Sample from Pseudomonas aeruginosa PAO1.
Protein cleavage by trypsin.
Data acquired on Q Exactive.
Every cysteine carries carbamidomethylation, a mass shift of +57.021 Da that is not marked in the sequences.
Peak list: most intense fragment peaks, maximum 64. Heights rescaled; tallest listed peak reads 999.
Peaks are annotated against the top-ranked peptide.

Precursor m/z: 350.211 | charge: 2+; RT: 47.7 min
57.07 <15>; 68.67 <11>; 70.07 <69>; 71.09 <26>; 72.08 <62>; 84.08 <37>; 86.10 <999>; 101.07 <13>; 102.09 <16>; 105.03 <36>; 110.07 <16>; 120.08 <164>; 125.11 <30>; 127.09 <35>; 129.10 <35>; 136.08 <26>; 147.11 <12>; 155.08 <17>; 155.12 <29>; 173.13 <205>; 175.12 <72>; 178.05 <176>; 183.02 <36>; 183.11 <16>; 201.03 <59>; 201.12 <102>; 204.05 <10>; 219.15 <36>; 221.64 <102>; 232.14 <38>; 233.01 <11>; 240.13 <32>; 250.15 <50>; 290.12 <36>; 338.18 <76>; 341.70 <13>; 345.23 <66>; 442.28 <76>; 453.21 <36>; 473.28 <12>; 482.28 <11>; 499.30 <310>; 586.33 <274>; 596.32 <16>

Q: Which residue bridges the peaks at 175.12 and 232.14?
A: The distance between the peaks is 57.02, which fits the residue mass of glycine (G), 57.02.

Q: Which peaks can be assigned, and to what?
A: {"175.12": "y1", "232.14": "y2", "345.23": "y3", "442.28": "y4", "221.64": "y4(2+)", "499.30": "y5", "250.15": "y5(2+)", "586.33": "y6", "201.12": "b2", "482.28": "y5-NH3", "183.11": "b2-H2O", "240.13": "b3-H2O", "173.13": "a2", "127.09": "GP-CO internal", "155.08": "GP internal", "70.07": "imm. P", "86.10": "imm. L/I"}

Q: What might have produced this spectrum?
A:
1. LSGPLGR (prob. 0.99)

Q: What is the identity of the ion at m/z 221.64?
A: It is y4(2+) at m/z 221.64: the last 4 residues (PLGR), charge 2+.